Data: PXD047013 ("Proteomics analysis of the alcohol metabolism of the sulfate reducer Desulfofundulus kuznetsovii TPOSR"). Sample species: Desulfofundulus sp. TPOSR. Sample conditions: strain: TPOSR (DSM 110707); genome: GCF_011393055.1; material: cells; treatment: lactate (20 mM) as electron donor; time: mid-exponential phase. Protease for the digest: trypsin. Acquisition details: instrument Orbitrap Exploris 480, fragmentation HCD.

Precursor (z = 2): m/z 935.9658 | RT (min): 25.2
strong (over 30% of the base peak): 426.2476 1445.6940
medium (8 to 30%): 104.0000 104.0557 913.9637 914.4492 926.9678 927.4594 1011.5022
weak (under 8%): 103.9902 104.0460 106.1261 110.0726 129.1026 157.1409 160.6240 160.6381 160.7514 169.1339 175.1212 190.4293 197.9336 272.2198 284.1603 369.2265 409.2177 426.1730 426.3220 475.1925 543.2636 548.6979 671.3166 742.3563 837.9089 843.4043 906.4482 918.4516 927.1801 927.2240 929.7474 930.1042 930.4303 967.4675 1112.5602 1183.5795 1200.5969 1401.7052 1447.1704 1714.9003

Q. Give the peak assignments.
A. 175.1212 -> y1 +R; 369.2265 -> y3 +PP; 426.2476 -> y4 +G; 1200.5969 -> y11; 837.9089 -> y15²⁺; 284.1603 -> b3 +PVS; 543.2636 -> b5 +MQ; 671.3166 -> b6 +Q; 742.3563 -> b7 +A; 843.4043 -> b8 +T; 1183.5795 -> b11 +PSR; 1445.6940 -> b13 +FD; 409.2177 -> y4-NH3; 914.4492 -> y8-NH3; 1011.5022 -> y9-NH3; 1112.5602 -> y10-NH3; 169.1339 -> a2; 926.9678 -> precursor-H2O²⁺; 927.4594 -> precursor-NH3²⁺; 104.0557 -> M immonium

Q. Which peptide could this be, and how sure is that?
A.
1. PVSMQQATPSRFDGPPR (confidence 0.99)